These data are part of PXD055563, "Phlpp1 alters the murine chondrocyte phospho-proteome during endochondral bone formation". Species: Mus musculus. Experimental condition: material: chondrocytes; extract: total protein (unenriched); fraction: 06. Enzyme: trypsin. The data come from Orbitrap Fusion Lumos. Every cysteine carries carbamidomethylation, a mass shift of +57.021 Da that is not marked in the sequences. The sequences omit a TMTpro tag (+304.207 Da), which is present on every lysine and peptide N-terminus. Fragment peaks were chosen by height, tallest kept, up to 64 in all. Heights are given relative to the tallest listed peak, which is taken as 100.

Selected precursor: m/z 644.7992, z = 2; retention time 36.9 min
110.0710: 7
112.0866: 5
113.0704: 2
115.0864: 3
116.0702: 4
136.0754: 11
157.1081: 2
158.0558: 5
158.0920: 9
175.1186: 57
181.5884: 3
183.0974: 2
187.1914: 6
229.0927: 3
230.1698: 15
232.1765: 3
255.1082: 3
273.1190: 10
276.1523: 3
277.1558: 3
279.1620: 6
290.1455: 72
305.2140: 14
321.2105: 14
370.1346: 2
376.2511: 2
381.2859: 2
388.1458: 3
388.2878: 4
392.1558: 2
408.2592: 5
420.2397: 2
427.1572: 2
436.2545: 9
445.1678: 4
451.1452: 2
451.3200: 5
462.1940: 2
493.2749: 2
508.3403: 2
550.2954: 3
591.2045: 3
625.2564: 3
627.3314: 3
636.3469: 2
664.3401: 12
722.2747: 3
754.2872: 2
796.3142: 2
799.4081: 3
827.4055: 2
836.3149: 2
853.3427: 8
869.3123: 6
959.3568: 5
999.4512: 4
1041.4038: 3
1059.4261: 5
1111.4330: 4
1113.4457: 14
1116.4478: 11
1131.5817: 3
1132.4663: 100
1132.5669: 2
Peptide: MGGNYGDDR (secure, 99%)
Error: +0.0 ppm; Backbone bonds with an ion: 7 of 8; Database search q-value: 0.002; Observed mass: 1287.584 Da; Stretches of unproven order: G6-D7
Peak labels:
imm R-NH3 112.0866
imm Y 136.0754
y1-H2O 157.1081
y1-NH3 158.0920
y1 175.1186
int. GGN 229.0927
y2-NH3 273.1190
y2 290.1455
whole tag 305.2140
y3-NH3 388.1458
int. GGNY 392.1558
a1 408.2592
b1 436.2545
y4-NH3 445.1678
int. YGDD 451.1452
y4 462.1940
b2 493.2749
b3 550.2954
y5 625.2564
a4 636.3469
b4 664.3401
y6-NH3 722.2747
y7 796.3142
a5 799.4081
b5 827.4055
y8-NH3 836.3149
y8 853.3427
b7 999.4512